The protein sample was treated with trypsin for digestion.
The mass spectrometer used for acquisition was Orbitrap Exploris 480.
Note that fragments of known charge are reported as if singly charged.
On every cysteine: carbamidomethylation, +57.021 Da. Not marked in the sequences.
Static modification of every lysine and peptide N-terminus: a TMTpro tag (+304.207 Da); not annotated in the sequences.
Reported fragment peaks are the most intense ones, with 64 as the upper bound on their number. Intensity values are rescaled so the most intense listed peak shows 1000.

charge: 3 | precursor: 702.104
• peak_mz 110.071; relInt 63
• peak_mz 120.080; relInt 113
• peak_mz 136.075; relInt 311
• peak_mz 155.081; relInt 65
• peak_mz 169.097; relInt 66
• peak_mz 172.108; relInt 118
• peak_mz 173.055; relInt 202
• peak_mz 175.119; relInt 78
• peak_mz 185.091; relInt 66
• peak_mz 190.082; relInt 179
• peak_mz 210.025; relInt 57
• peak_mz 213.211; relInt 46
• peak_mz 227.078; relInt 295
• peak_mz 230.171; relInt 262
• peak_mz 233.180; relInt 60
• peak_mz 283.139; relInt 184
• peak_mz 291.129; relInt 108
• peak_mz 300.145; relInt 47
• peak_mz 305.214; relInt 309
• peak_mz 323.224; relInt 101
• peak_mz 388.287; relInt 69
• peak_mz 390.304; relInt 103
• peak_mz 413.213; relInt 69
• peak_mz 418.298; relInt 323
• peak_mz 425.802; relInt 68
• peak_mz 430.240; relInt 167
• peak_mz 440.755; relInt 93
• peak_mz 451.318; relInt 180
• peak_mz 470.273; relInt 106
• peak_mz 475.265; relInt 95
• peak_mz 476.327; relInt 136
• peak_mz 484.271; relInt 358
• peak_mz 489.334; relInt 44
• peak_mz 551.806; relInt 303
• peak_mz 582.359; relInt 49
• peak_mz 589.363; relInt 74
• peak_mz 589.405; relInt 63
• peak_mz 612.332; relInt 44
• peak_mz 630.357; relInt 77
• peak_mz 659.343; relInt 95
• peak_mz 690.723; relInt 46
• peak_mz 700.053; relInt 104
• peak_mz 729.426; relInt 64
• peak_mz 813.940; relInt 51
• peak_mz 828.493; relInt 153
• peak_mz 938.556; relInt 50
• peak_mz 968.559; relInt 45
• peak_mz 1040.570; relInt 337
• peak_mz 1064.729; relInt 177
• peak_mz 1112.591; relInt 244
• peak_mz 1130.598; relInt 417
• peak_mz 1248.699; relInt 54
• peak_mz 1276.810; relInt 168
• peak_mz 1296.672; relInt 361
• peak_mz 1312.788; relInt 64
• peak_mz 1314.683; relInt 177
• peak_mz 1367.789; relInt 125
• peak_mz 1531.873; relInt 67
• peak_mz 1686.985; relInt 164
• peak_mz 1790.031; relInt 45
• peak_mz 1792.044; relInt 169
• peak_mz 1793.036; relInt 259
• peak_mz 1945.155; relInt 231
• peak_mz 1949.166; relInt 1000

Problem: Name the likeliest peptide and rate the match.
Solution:
- KLTLPDVVTVPGTR (firm)

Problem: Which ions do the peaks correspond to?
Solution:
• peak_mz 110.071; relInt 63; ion unknown
• peak_mz 120.080; relInt 113; ion unknown
• peak_mz 136.075; relInt 311; ion unknown
• peak_mz 155.081; relInt 65; ion unknown
• peak_mz 169.097; relInt 66; ion unknown
• peak_mz 172.108; relInt 118; ion unknown
• peak_mz 173.055; relInt 202; ion unknown
• peak_mz 175.119; relInt 78; ion y1
• peak_mz 185.091; relInt 66; ion unknown
• peak_mz 190.082; relInt 179; ion unknown
• peak_mz 210.025; relInt 57; ion unknown
• peak_mz 213.211; relInt 46; ion unknown
• peak_mz 227.078; relInt 295; ion unknown
• peak_mz 230.171; relInt 262; ion unknown
• peak_mz 233.180; relInt 60; ion unknown
• peak_mz 283.139; relInt 184; ion unknown
• peak_mz 291.129; relInt 108; ion unknown
• peak_mz 300.145; relInt 47; ion unknown
• peak_mz 305.214; relInt 309; ion tag ion
• peak_mz 323.224; relInt 101; ion unknown
• peak_mz 388.287; relInt 69; ion unknown
• peak_mz 390.304; relInt 103; ion unknown
• peak_mz 413.213; relInt 69; ion y4-NH3
• peak_mz 418.298; relInt 323; ion unknown
• peak_mz 425.802; relInt 68; ion b2++
• peak_mz 430.240; relInt 167; ion y4
• peak_mz 440.755; relInt 93; ion unknown
• peak_mz 451.318; relInt 180; ion unknown
• peak_mz 470.273; relInt 106; ion unknown
• peak_mz 475.265; relInt 95; ion unknown
• peak_mz 476.327; relInt 136; ion b3++
• peak_mz 484.271; relInt 358; ion unknown
• peak_mz 489.334; relInt 44; ion unknown
• peak_mz 551.806; relInt 303; ion unknown
• peak_mz 582.359; relInt 49; ion unknown
• peak_mz 589.363; relInt 74; ion unknown
• peak_mz 589.405; relInt 63; ion unknown
• peak_mz 612.332; relInt 44; ion unknown
• peak_mz 630.357; relInt 77; ion y6
• peak_mz 659.343; relInt 95; ion unknown
• peak_mz 690.723; relInt 46; ion unknown
• peak_mz 700.053; relInt 104; ion unknown
• peak_mz 729.426; relInt 64; ion y7
• peak_mz 813.940; relInt 51; ion unknown
• peak_mz 828.493; relInt 153; ion y8
• peak_mz 938.556; relInt 50; ion unknown
• peak_mz 968.559; relInt 45; ion unknown
• peak_mz 1040.570; relInt 337; ion y10
• peak_mz 1064.729; relInt 177; ion b4
• peak_mz 1112.591; relInt 244; ion unknown
• peak_mz 1130.598; relInt 417; ion unknown
• peak_mz 1248.699; relInt 54; ion unknown
• peak_mz 1276.810; relInt 168; ion b6
• peak_mz 1296.672; relInt 361; ion unknown
• peak_mz 1312.788; relInt 64; ion unknown
• peak_mz 1314.683; relInt 177; ion unknown
• peak_mz 1367.789; relInt 125; ion y13
• peak_mz 1531.873; relInt 67; ion unknown
• peak_mz 1686.985; relInt 164; ion unknown
• peak_mz 1790.031; relInt 45; ion unknown
• peak_mz 1792.044; relInt 169; ion unknown
• peak_mz 1793.036; relInt 259; ion unknown
• peak_mz 1945.155; relInt 231; ion unknown
• peak_mz 1949.166; relInt 1000; ion unknown

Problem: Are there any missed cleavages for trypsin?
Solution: The number of missed sites is 1: after K1.

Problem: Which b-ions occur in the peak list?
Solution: b2, b3, b4 and b6.

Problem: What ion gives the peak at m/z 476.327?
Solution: The ion at m/z 476.327 is b3++, corresponding to the first 3 residues (KLT), charge 2+.